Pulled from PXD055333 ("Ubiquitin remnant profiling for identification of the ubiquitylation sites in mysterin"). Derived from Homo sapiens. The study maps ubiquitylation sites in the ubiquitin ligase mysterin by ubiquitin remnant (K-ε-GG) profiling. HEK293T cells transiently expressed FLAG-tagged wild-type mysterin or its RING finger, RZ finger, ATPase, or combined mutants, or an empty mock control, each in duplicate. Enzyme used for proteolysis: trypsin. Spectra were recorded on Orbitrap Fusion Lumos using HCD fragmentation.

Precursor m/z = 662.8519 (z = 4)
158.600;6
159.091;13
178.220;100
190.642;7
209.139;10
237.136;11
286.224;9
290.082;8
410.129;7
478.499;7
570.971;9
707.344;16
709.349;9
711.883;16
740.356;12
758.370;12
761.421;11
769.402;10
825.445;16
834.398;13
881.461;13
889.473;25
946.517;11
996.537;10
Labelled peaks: y6 = 769.402; y11²⁺ = 711.883; y12²⁺ +V = 761.421; y13²⁺ +Q = 825.445; y14²⁺ +Q = 889.473; y16²⁺ +TL = 996.537; b2 +HV = 237.136; b6 = 758.370; b6-H2O = 740.356; a2 = 209.139; imm(W) = 159.091
Leading candidate: HVFSWTLQQVTRPWLSQHLER - 90%
Share of listed intensity explained: 40%; Cleavages seen: 8 of 20; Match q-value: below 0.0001; Measured neutral mass: 2647.378 Da; Residues the ladder does not order: H1-V2, F3-W5, T11-L15, S16-R21